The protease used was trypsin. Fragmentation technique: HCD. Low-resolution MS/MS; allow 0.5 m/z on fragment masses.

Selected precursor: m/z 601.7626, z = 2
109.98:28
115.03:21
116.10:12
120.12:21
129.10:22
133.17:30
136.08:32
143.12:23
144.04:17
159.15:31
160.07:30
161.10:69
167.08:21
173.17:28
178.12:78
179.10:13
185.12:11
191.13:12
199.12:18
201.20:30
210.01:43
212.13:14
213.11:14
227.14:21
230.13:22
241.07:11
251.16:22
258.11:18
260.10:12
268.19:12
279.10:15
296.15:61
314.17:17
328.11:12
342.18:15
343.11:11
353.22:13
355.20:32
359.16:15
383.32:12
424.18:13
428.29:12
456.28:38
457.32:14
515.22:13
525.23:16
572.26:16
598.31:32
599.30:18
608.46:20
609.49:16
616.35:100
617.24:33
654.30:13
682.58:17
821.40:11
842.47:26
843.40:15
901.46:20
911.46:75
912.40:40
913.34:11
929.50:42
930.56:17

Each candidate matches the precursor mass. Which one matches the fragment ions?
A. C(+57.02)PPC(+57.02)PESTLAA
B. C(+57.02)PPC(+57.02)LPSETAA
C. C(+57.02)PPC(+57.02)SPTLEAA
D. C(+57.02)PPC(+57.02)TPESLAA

Answer: D (C(+57.02)PPC(+57.02)TPESLAA).

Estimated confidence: 99%
Peak identities: 133.17 = a1+ | 161.10 = y2+ | 230.13 = a2+ | 258.11 = b2+ | 355.20 = b3+ | 515.22 = b4+ | 598.31 = b5-H2O+ | 616.35 = b5+ | 617.24 = b5+ 13C | 842.47 = b7+ | 843.40 = b7+ 13C | 901.46 = a8+ | 911.46 = b8-H2O+ | 912.40 = b8-H2O+ 13C | 929.50 = b8+ | 930.56 = b8+ 13C